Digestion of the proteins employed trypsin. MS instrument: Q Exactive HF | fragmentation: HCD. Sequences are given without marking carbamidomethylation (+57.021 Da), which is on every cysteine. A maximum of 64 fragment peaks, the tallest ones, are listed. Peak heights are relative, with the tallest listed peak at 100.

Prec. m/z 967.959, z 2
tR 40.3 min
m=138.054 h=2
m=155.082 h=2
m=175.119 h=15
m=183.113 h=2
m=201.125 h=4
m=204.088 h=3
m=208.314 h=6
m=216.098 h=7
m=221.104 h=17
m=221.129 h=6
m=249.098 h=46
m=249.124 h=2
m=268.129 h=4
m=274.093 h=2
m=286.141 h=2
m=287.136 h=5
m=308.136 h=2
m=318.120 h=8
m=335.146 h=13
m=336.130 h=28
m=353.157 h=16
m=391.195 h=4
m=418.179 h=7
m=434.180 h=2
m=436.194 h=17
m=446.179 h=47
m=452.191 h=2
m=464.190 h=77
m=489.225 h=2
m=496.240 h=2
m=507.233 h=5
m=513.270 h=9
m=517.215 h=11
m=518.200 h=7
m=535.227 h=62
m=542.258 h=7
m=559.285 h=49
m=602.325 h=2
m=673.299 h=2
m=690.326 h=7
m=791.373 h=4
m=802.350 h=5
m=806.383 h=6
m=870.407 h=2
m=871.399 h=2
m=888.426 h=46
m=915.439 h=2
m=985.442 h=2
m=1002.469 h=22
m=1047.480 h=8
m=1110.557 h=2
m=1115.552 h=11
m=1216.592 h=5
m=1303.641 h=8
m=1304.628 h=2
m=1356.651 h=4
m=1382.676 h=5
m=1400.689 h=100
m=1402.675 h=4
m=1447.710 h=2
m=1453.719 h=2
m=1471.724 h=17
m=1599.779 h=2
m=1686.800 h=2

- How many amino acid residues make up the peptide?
  18 residues long.

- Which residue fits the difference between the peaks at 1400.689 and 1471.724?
  Difference 71.035, in line with alanine (A) (residue mass 71.037).

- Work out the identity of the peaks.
  175.12 y1+
216.10 int SQ
221.10 a2+
249.10 b2+
268.13 int PST-H2O
286.14 int PST
287.14 y2-NH3+
308.14 a3+
318.12 b3-H2O+
335.15 int HSQ-H2O
336.13 b3+
353.16 int HSQ
391.20 y3+
436.19 a4+
446.18 b4-H2O+
464.19 b4+
507.23 a5+
513.27 int PSTLN
517.22 b5-H2O+
518.20 b5-NH3+
535.23 b5+
542.26 y5-NH3+
559.29 y5+
673.30 y6-NH3+
690.33 y6+
791.37 y7+
802.35 b8-H2O+
870.41 y8-H2O+
871.40 y8-NH3+
888.43 y8+
915.44 b9-H2O+
985.44 y9-NH3+
1002.47 y9+
1047.48 b10+
1115.55 y10+
1216.59 y11+
1303.64 y12+
1382.68 y13-H2O+
1400.69 y13+
1453.72 y14-H2O+
1471.72 y14+
1599.78 y15+
1686.80 y16+

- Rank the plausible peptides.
  (pyro)-QHSQAPSTLNPTMPASER
Match confidence: 99%

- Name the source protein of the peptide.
  Synaptic Ras GTPase activating protein 1 (SYNGAP1, A0ABI8AE44), residues 1138 to 1155.

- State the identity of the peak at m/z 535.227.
  Identity of m/z 535.227: b5+ - the first 5 residues (QHSQA), charge 1+.

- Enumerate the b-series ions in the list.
  b2, b3, b4, b5 and b10.

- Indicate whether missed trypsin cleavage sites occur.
  Missed sites: 0.